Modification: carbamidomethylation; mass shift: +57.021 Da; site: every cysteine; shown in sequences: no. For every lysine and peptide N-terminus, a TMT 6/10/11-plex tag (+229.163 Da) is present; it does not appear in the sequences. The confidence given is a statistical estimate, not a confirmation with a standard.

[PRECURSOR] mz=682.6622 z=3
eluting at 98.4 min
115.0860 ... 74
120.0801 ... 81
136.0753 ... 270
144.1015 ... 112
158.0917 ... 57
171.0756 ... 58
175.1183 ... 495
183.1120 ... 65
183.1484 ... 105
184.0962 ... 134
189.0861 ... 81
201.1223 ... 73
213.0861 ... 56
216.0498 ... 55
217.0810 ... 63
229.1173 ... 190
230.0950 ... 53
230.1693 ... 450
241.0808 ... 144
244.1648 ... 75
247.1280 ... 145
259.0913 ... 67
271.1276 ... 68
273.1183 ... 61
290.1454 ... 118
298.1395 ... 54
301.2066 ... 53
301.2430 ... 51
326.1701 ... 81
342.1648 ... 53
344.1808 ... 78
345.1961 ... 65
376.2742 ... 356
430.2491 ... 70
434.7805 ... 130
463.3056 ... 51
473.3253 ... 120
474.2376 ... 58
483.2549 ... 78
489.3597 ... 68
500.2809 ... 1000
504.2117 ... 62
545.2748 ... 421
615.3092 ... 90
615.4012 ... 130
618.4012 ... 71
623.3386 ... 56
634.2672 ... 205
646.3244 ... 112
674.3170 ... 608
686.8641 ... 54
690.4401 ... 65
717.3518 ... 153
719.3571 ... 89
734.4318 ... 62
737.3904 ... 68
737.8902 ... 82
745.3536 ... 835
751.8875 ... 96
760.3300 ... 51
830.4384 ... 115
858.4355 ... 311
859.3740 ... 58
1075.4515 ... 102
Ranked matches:
* AEDEALLSEEDDPIDR (99%)
PTMs: only the fixed ones | Precursor mass error: +0.4 ppm | Intensity explained: 62% | Cleavages seen: 12 of 15 | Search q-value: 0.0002 | Taxon: Homo sapiens | Residues whose order the peaks leave open: S8-E9, E10-D11, P13-I14
Fragment matches: 500.2809 y4, 745.3536 b5, 674.3170 b4, 175.1183 y1, 230.1693 intact tag, 545.2748 b3, 858.4355 b6, 229.1173 internal ID, 241.0808 internal EE-H2O, 290.1454 y2, 830.4384 a6, 646.3244 a4, 1075.4515 y9, 615.3092 y5, 326.1701 internal DPI, 189.0861 internal SE-CO, 483.2549 y4-NH3, 201.1223 internal LS, 430.2491 b2, 259.0913 internal EE, 183.1120 internal LS-H2O, 217.0810 internal SE, 273.1183 y2-NH3, 859.3740 y7, 158.0917 y1-NH3, 213.0861 internal DP, 301.2066 b1

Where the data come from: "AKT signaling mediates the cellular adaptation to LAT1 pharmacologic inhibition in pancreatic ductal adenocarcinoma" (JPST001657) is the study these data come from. The sample was prepared from Homo sapiens. Experimental condition: strain: MIA PaCa-2; material: cells. The proteins were cleaved with trypsin. MS/MS acquired on Q Exactive.